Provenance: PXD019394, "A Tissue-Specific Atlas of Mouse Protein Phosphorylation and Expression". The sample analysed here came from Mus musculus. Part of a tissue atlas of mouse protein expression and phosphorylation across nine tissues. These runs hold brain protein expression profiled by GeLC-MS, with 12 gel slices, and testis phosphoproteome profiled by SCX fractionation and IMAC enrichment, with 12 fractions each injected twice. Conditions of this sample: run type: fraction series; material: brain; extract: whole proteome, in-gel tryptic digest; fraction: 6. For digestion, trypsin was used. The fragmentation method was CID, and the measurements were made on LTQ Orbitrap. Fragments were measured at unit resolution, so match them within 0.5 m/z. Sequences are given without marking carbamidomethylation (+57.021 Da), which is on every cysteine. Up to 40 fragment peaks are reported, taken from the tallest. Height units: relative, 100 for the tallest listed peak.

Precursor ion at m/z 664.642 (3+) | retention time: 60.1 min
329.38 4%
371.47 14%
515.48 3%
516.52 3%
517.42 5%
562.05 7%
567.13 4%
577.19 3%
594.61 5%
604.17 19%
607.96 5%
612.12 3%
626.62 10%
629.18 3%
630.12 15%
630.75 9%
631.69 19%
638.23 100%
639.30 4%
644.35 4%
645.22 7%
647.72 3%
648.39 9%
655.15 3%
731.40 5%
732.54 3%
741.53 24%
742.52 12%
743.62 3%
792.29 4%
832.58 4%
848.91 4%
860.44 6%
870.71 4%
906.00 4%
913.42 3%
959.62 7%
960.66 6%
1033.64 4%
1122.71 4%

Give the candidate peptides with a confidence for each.
LSECLQEVYEPEWPGR
Probability correct: 0.99
Other candidates: none in contention

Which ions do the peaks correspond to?
329.38 y3; 371.47 y6++; 515.48 y4; 517.42 y8++; 562.05 b9++; 567.13 y9++; 626.62 b10++; 631.69 y10++; 644.35 y5; 731.40 b6; 732.54 b6 M+1; 741.53 y6; 742.52 y6 M+1; 860.44 b7; 870.71 y7; 959.62 b8; 960.66 b8 M+1; 1033.64 y8; 1122.71 b9

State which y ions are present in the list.
y3, y4, y5, y6, y7, y8, y9 and y10.